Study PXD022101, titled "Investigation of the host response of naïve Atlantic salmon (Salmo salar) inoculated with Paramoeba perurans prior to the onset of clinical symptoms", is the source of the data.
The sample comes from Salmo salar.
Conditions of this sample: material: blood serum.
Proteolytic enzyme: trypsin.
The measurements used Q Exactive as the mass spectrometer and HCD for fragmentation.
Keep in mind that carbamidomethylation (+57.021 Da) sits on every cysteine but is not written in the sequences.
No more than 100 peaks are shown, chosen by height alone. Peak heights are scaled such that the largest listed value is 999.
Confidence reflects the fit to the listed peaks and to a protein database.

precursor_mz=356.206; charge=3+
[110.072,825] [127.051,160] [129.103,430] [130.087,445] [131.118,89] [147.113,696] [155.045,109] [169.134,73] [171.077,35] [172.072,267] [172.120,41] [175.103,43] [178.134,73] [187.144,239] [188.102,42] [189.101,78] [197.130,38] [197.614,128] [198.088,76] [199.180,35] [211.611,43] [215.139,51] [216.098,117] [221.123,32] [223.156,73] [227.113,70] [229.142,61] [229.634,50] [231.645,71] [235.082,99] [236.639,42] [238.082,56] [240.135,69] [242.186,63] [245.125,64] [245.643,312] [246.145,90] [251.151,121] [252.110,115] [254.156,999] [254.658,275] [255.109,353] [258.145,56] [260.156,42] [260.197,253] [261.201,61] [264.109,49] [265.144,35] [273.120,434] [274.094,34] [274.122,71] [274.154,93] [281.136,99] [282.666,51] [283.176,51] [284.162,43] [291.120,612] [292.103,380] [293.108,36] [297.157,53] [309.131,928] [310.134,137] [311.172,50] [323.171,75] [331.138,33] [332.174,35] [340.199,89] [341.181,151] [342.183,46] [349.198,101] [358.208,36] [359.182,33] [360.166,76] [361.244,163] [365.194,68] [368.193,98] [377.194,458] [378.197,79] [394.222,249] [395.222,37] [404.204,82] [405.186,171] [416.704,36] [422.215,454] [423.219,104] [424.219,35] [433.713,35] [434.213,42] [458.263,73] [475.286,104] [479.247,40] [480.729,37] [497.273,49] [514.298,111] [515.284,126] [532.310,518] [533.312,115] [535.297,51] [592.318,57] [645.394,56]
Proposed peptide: GNHLIGNTIK
ID confidence: almost certain, 99%
Modified residues: none | Calculated mass: 1065.5931 Da | Bond coverage: 8 of 9 | Precursor neutral mass: 1065.596 Da
Fragment matches:
imm H	110.072
y1-H2O+	129.103
y1-NH3+	130.087
y1+	147.113
b2-NH3+	155.045
b2+	172.072
y3-H2O++	172.120
internal TI-CO	187.144
internal NT-CO	188.102
internal TI-H2O	197.130
internal NT-H2O	198.088
b4++	211.611
internal TI	215.139
internal NT	216.098
internal HL-CO	223.156
y4-H2O++	229.142
y4-NH3++	229.634
y2-H2O+	242.186
internal HL	251.151
internal NH	252.110
internal GNT-H2O	255.109
y5-NH3++	258.145
y2+	260.197
y2+ iso1	261.201
internal GNT	273.120
internal GNT iso1	274.122
a3+	281.136
b3-H2O+	291.120
b3-NH3+	292.103
b3-NH3+ iso1	293.108
b3+	309.131
b3+ iso1	310.134
y3+	361.244
internal NHL	365.194
a4+	394.222
a4+ iso1	395.222
b8++	404.204
b4-NH3+	405.186
b4+	422.215
b4+ iso1	423.219
b4+ iso2	424.219
y4-NH3+	458.263
y4+	475.286
y5-H2O+	514.298
y5-NH3+	515.284
y5+	532.310
y5+ iso1	533.312
b5+	535.297
b6+	592.318
y6+	645.394